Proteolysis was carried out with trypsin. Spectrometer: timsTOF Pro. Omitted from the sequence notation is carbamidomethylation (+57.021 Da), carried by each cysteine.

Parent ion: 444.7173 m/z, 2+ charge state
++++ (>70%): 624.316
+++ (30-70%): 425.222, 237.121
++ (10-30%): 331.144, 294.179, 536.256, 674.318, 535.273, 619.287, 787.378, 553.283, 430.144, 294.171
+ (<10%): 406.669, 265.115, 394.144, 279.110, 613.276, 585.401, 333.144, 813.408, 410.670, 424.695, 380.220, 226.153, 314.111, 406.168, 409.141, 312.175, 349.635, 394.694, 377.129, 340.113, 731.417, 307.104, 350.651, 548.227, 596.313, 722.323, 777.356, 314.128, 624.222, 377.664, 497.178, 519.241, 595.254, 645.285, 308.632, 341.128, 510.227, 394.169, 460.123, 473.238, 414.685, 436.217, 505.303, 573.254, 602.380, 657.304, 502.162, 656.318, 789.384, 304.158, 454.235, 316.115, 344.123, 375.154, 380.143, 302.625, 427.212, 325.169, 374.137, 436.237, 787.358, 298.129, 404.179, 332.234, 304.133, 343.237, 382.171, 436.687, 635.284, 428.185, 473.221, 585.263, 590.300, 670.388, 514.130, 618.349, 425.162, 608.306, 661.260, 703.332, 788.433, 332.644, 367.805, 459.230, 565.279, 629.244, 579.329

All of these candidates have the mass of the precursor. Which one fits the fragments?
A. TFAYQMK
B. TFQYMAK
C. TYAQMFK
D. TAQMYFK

C, namely TYAQMFK.

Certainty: very high
Peak annotations: 294.18: y2 +FK, 425.22: y3 +M, 553.28: y4 +Q, 624.32: y5 +A, 787.38: y6 +Y, 265.12: b2 +TY, 595.25: b5 +AQM, 536.26: y4-NH3, 237.12: a2, 331.14: int(AQM)